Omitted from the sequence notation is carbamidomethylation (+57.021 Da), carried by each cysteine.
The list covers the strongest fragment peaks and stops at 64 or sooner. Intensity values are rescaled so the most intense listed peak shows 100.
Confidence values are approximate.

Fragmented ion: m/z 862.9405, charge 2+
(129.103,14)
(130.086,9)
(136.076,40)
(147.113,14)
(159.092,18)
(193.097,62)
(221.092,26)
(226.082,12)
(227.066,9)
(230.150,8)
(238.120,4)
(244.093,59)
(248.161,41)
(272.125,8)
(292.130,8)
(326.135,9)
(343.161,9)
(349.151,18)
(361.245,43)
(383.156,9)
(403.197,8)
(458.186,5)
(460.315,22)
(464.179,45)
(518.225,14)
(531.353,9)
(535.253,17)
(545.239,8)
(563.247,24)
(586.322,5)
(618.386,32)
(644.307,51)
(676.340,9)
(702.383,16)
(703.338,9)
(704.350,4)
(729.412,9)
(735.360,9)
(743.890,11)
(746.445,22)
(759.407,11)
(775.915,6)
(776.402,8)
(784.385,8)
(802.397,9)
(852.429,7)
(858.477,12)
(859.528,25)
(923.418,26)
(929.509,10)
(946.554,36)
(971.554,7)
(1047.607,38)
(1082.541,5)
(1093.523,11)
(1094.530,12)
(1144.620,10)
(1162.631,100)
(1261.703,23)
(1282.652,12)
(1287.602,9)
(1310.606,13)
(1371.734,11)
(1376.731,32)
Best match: GYQDVDTSLQSAVITK (confidence 99%)
PTMs: none; Matched intensity: 69%; Organism: Homo sapiens; Order not shown by the fragments: G1-Y2
Peak annotations: y1 = 147.113; y2 = 248.161; y3 = 361.245; y4 = 460.315; y5 = 531.353; y6 = 618.386; y7 = 746.445; y8 = 859.528; y9 = 946.554; y10 = 1047.607; y11 = 1162.631; y12 = 1261.703; y13 = 1376.731; b2 = 221.092; b3 = 349.151; b4 = 464.179; b5 = 563.247; y1-H2O = 129.103; y1-NH3 = 130.086; y2-H2O = 230.150; y7-NH3 = 729.412; y11-H2O = 1144.620; y14-H2O++ = 743.890; b5-H2O = 545.239; a2 = 193.097; a5 = 535.253; internal QD = 244.093; internal YQ = 292.130; internal QDV = 343.161; internal QDVD = 458.186; Y immonium = 136.076

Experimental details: The origin of the sample is Homo sapiens. Proteins were subjected to digestion with trypsin. Which fragmentation method? HCD.